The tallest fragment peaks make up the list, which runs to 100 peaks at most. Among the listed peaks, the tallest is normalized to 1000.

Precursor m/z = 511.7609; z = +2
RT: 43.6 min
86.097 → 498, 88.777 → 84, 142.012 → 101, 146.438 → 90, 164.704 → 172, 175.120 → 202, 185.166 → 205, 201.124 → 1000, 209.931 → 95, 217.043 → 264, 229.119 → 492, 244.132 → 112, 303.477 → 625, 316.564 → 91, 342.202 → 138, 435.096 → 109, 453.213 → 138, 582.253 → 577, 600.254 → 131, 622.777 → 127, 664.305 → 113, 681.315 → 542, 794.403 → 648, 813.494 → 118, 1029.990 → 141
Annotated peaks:
m/z 175.120: y1 +R
m/z 453.213: y3 +YD
m/z 582.253: y4 +Q[Deamidated]
m/z 681.315: y5 +V
m/z 794.403: y6 +L
m/z 229.119: b2 +DI
m/z 342.202: b3 +L
m/z 664.305: y5-NH3
m/z 201.124: a2
m/z 86.097: immonium L/I
Peptide: DILVQ[Deamidated]YDR [almost certain]
Formula: C45H71N11O16
Share of listed intensity explained: 64%
Backbone bonds with an ion: 5 of 7
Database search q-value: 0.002
Protein: Small ribosomal subunit protein uS9 (RpS16, Q9W237)
Position in protein: 112-119

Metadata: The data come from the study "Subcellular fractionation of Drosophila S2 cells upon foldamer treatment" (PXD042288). The sample was obtained from Drosophila melanogaster. Sample details: material: cultured cells; medium: Schneider's Drosophila medium; time: 48 h. Enzyme: trypsin. Instrument = Q Exactive HF; fragmentation = HCD.